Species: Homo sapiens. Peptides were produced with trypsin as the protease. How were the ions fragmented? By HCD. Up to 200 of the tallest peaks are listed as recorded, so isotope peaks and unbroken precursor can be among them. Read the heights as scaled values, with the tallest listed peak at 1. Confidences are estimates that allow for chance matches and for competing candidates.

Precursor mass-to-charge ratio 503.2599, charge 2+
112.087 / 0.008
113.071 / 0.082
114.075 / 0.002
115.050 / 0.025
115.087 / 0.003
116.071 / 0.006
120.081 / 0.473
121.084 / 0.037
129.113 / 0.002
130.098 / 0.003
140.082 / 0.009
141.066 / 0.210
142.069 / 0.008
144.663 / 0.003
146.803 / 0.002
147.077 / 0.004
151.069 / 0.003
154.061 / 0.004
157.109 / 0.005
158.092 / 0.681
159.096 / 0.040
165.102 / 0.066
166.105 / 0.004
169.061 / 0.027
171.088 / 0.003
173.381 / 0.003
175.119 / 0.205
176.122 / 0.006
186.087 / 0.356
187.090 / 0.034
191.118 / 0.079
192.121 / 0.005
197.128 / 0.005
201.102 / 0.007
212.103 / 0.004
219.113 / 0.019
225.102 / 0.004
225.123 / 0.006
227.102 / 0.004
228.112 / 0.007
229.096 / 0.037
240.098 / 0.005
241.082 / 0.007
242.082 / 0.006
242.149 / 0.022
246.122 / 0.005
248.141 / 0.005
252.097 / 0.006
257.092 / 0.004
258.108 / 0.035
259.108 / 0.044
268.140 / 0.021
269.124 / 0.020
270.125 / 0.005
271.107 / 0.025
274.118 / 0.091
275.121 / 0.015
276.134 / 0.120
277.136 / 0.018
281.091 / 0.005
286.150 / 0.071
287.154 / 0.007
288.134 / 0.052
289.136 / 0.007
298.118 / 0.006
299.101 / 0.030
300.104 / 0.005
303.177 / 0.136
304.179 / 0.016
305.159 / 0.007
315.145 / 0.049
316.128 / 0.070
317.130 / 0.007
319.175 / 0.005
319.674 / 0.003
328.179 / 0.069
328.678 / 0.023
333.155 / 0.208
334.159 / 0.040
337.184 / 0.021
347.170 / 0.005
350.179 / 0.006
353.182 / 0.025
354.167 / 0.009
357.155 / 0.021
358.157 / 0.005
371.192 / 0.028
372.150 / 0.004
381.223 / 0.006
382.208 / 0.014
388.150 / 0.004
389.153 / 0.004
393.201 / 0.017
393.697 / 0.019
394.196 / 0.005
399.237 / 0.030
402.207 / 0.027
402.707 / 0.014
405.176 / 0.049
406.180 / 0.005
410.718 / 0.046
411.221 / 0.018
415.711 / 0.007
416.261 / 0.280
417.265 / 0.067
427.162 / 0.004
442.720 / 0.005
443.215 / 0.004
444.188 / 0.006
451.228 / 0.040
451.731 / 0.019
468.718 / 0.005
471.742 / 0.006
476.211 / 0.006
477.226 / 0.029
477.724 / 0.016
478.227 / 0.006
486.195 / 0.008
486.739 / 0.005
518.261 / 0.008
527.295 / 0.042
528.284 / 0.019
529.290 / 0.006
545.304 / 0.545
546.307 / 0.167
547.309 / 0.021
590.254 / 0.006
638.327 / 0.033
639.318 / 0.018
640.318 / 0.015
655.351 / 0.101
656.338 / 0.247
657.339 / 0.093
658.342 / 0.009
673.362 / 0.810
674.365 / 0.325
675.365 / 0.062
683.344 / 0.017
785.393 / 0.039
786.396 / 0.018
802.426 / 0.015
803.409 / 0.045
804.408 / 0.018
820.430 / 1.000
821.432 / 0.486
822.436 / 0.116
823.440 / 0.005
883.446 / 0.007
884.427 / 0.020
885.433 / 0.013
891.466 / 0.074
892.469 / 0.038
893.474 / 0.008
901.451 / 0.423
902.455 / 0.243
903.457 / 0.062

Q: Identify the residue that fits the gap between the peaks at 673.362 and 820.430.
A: Observed 147.068, residue mass 147.068, matched to phenylalanine (F).

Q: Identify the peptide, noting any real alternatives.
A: NAFQELQR
Conf.: 99%

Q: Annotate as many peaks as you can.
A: 820.430 y6, 673.362 y5, 158.092 a2, 545.304 y4, 821.432 y6 isotope, 120.081 immonium F, 186.087 b2, 674.365 y5 isotope, 416.261 y3, 656.338 y5-NH3, 333.155 b3, 175.119 y1, 546.307 y4 isotope, 303.177 y2, 276.134 int. FQ, 822.436 y6 2nd isotope, 655.351 y5-H2O, 657.339 y5-NH3 isotope, 191.118 int. AF-CO, 891.466 y7, 286.150 y2-NH3, 316.128 b3-NH3, 328.179 y5-H2O++, 417.265 y3 isotope, 675.365 y5 2nd isotope, 315.145 b3-H2O, 405.176 int. FQE, 410.718 y6++, 803.409 y6-NH3, 527.295 y4-H2O, 159.096 a2 isotope, 334.159 b3 isotope, 892.469 y7 isotope, 121.084 immonium F isotope, 258.108 int. QE, 187.090 b2 isotope, 399.237 y3-NH3, 371.192 int. QEL, 169.061 b2-NH3, 402.207 y6-NH3++, 353.182 int. QEL-H2O, 328.678 y5-H2O++ isotope, 242.149 int. LQ, 337.184 y5++, 547.309 y4 2nd isotope, 219.113 int. AF, 277.136 int. FQ isotope, 411.221 y6++ isotope, 804.408 y6-NH3 isotope, 304.179 y2 isotope, 802.426 y6-H2O, 402.707 y6-NH3++ isotope, 658.342 y5-NH3 2nd isotope, 518.261 int. FQEL, 112.087 immonium R-NH3, 893.474 y7 2nd isotope, 287.154 y2-NH3 isotope, 317.130 b3-NH3 isotope, 305.159 a3, 476.211 int. AFQE, 444.188 b4-NH3, 590.254 b5, 176.122 y1 isotope, 347.170 int. AFQ, 192.121 int. AF-CO isotope, 406.180 int. FQE isotope, 248.141 int. FQ-CO, 823.440 y6 3rd isotope, 157.109 y1-H2O, 240.098 int. QE-H2O, 129.113 immonium R

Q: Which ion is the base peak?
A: m/z 820.430: y6, the last 6 residues (FQELQR), charge 1+.

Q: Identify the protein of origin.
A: Disintegrin and metalloproteinase domain-containing protein 33 (ADAM33, Q9BZ11), residues 645 to 652.

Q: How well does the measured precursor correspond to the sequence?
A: Calc. m/z 503.2592, error +1.3 ppm.